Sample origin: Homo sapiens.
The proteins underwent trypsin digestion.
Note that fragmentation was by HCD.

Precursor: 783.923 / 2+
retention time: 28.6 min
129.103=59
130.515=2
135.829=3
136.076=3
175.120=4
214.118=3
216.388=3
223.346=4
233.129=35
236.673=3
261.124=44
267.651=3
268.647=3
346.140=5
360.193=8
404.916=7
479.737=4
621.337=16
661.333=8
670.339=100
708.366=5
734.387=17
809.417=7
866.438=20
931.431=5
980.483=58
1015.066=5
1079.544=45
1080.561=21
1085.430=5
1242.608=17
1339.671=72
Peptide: VKPYVNGTSPVYSR (0.99)
Modified residues: none
Calculated monoisotopic mass: 1565.8202 Da
Matched intensity: 78%
Backbone bonds with an ion: 10 of 13
Peak assignments: 136.08 is immonium Y; 175.12 is y1+; 214.12 is internal-VN; 233.13 is internal-PY-CO; 261.12 is internal-PY; 360.19 is internal-PYV; 621.34 is y5+; 661.33 is y12-H2O++; 670.34 is y12++; 708.37 is y6+; 734.39 is y13++; 809.42 is y7+; 866.44 is y8+; 980.48 is y9+; 1079.54 is y10+; 1242.61 is y11+; 1339.67 is y12+